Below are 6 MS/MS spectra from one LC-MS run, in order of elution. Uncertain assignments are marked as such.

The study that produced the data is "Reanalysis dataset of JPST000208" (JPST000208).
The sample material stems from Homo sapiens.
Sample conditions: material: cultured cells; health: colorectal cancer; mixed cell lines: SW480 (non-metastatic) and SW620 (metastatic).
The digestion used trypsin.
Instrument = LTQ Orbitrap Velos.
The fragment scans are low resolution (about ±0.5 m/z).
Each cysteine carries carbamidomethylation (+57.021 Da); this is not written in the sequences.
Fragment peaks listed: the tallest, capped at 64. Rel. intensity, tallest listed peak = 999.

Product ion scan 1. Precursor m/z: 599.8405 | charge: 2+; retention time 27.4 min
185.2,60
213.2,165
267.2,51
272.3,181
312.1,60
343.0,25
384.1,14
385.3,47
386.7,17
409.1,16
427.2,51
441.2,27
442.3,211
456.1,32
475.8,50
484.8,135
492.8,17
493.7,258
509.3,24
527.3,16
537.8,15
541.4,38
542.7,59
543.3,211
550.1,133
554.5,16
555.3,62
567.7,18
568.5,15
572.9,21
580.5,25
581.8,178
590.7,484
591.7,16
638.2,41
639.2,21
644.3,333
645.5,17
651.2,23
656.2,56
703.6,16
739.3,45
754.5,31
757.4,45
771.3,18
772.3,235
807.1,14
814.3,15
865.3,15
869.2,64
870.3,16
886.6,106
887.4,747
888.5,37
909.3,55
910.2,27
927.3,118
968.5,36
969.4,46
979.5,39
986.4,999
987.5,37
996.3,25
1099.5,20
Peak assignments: none
Peptide: no confident match

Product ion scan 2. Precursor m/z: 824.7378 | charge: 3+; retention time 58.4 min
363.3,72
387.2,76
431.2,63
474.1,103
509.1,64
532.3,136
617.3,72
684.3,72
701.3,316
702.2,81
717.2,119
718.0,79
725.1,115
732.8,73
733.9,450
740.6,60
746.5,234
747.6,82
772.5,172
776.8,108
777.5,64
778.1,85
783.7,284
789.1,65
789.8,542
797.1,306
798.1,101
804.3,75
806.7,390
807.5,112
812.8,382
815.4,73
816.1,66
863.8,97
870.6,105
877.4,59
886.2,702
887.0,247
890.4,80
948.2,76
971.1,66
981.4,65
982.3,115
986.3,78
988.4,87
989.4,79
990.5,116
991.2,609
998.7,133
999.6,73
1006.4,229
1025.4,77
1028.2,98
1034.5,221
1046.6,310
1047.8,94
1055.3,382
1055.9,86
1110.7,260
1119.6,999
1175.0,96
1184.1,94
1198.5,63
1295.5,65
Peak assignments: {"363.3": "y3", "701.3": "y6", "986.3": "y8", "886.2": "y15²⁺", "991.2": "y17²⁺", "1034.5": "y18²⁺", "815.4": "b7", "1055.3": "b18²⁺", "1119.6": "b19²⁺", "1184.1": "b20²⁺", "387.2": "b3-H2O", "474.1": "b4-H2O", "1046.6": "b18-H2O²⁺", "1110.7": "b19-H2O²⁺", "1175.0": "b20-H2O²⁺"}
Peptide: EFQSPLILDEDQAREPQLQES - 0.99
Bond coverage: 9 of 20
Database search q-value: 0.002
Organism: Homo sapiens

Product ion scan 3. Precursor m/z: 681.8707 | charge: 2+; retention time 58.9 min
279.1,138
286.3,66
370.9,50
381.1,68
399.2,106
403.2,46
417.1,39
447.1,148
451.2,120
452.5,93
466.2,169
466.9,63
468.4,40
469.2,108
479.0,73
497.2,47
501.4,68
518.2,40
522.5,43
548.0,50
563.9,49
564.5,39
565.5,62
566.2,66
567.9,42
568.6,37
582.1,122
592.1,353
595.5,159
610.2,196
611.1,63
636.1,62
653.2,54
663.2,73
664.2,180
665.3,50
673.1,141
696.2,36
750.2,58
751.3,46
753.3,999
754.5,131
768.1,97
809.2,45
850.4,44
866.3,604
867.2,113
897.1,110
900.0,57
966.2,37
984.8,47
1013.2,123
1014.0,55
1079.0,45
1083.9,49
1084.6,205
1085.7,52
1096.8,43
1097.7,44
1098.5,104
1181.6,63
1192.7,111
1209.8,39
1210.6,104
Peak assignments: none
Peptide: no confident match

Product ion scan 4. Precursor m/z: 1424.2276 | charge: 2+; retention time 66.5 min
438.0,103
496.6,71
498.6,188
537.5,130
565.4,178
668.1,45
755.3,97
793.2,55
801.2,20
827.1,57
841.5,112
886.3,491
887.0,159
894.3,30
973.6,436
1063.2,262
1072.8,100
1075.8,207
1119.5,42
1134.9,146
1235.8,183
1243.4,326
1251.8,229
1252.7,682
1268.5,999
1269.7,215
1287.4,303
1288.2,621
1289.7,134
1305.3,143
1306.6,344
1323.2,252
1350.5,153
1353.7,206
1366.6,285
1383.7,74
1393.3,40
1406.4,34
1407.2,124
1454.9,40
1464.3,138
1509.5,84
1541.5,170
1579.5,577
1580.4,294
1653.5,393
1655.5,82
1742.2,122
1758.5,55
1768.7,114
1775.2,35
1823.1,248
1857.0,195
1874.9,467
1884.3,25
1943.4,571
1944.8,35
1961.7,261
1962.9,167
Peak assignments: {"886.3": "y8", "973.6": "y9", "1268.5": "y12", "1383.7": "y13", "1454.9": "y14", "1541.5": "y15", "1768.7": "y17", "1252.7": "y25²⁺", "1287.4": "y26²⁺", "1323.2": "y27²⁺", "1306.6": "b14", "1393.3": "b15", "1464.3": "b16", "1579.5": "b17", "1874.9": "b20", "1961.7": "b21", "1758.5": "b19-NH3", "1944.8": "b21-NH3", "1366.6": "y13-NH3 or y28²⁺", "1269.7": "y12 M+1", "1580.4": "b17 M+1"}
Peptide: DSAAPSPIPGADNLSADPVVSPPTSIPFK - 0.90
Bond coverage: 10 of 28
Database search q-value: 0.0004
Organism: Homo sapiens

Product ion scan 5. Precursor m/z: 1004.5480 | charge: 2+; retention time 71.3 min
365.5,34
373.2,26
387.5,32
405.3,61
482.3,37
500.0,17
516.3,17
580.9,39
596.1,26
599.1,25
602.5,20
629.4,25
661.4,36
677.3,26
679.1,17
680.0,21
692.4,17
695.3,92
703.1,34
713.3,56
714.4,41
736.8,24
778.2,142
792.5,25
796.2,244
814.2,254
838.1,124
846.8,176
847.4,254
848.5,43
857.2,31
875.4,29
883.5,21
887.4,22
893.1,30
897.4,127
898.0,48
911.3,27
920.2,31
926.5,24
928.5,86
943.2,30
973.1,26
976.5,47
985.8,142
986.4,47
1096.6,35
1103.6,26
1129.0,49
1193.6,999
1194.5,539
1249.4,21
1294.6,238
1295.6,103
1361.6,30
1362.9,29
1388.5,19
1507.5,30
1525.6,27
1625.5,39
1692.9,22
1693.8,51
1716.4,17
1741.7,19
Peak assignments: none
Peptide: none found

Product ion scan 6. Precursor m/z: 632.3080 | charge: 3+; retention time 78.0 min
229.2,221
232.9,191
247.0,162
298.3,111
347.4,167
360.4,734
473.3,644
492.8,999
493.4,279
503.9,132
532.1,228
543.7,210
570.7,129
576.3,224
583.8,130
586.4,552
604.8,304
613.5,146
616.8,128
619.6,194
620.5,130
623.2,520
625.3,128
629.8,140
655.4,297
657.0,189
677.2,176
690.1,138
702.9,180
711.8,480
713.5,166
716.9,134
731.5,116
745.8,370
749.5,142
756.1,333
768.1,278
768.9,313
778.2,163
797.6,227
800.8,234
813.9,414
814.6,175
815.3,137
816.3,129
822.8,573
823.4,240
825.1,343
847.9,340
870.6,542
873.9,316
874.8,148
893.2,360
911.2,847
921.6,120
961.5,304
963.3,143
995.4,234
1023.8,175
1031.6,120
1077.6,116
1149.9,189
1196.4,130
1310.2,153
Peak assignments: {"360.4": "y4", "473.3": "y5", "586.4": "y6", "492.8": "y10²⁺", "543.7": "y11²⁺", "822.8": "y16²⁺", "911.2": "b8", "570.7": "b10²⁺", "1196.4": "b11", "655.4": "b12²⁺", "711.8": "b13²⁺", "825.1": "b16²⁺", "229.2": "y2-NH3", "749.5": "y15-H2O²⁺", "677.2": "b6-H2O", "893.2": "b8-H2O", "702.9": "b13-H2O²⁺"}
Peptide: SYEGEEDTPMGLLLGGVK - 0.90
Bond coverage: 9 of 17
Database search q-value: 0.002
Organism: Homo sapiens